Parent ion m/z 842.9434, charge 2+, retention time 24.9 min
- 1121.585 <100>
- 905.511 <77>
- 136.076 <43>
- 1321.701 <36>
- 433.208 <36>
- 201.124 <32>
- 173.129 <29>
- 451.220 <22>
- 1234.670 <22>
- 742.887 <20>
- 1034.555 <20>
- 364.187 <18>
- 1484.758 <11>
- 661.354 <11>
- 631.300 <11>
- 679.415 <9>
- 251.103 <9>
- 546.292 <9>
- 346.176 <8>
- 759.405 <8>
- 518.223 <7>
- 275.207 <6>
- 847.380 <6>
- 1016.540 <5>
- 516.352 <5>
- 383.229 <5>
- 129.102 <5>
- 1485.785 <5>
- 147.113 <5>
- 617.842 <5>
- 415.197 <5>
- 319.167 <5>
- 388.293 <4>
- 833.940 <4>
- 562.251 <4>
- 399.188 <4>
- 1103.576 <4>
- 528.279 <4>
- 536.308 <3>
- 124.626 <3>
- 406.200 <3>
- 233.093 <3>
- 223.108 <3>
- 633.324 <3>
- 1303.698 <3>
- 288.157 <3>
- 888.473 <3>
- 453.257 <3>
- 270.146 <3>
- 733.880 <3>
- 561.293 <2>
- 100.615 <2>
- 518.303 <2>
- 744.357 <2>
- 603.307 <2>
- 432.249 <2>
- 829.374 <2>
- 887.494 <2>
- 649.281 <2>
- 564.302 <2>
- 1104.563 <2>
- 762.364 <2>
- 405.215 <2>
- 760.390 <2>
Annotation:
147.113 → y1
275.207 → y2
388.293 → y3
516.352 → y4
679.415 → y5
905.511 → y7
453.257 → y7^2+
1034.555 → y8
1121.585 → y9
561.293 → y9^2+
1234.670 → y10
617.842 → y10^2+
1321.701 → y11
661.354 → y11^2+
1484.758 → y12
742.887 → y12^2+
201.124 → b2
364.187 → b3
451.220 → b4
564.302 → b5
129.102 → y1-18
887.494 → y7-18
1016.540 → y8-18
1103.576 → y9-18
1104.563 → y9-17
1303.698 → y11-18
733.880 → y12-18^2+
346.176 → b3-18
433.208 → b4-18
546.292 → b5-18
633.324 → b6-18
762.364 → b7-18
173.129 → a2
536.308 → a5
833.940 → precursor-18^2+
223.108 → int(YS-28)
233.093 → int(YS-18)
251.103 → int(YS)
270.146 → int(SIS-18)
288.157 → int(SIS)
405.215 → int(YQL)
518.223 → int(PEYQ)
759.405 → int(PEYQLK)
136.076 → Y immonium
Hits:
1) SLYSISEPEYQLKK: very high, 99%
Modified residues: none
Elemental formula: C77H121N17O25
Mass error: +0.2 ppm
Matched intensity: 89%
Cleavages seen: 11 of 13
Observed mass: 1683.872 Da
Order taken from the database: S1-L2, P8-E9

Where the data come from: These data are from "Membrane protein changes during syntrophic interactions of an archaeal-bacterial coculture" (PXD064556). The study covers Nitratidesulfovibrio vulgaris str. Hildenborough and Methanococcus maripaludis S2. Experimental condition: treatment: monoculture; material: whole cells; medium: CCMA medium, anaerobic, 37 °C; time: stationary phase. Proteolysis: trypsin. The peptide ions were fragmented by HCD; the mass spectrometer was Orbitrap Exploris 480.